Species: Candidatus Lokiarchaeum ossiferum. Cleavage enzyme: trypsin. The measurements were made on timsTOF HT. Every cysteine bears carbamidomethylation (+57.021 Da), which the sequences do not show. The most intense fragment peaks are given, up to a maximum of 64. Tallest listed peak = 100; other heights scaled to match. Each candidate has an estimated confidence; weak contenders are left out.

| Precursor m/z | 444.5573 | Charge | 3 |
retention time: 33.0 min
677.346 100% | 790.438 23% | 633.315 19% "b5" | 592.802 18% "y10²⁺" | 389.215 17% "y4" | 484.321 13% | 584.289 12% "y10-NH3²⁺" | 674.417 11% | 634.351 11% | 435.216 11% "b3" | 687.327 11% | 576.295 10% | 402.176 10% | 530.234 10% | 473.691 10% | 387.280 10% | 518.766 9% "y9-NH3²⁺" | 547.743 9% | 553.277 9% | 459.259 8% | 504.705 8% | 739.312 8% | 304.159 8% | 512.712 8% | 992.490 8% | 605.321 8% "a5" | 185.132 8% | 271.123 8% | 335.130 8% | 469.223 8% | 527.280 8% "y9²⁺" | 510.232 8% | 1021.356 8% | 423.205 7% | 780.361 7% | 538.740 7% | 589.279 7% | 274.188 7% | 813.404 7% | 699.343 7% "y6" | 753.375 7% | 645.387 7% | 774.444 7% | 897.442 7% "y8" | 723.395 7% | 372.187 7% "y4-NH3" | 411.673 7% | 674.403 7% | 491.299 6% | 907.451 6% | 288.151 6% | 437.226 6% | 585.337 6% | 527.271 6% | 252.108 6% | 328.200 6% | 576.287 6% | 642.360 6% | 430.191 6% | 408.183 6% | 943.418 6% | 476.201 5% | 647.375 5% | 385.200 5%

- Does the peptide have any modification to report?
  No modifications to list.

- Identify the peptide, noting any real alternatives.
  FMRPTFYNGAK [0.99]

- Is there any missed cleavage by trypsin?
  The peptide contains none.

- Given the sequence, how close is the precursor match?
  The deviation from the calculated m/z of 444.5570 is +0.6 ppm.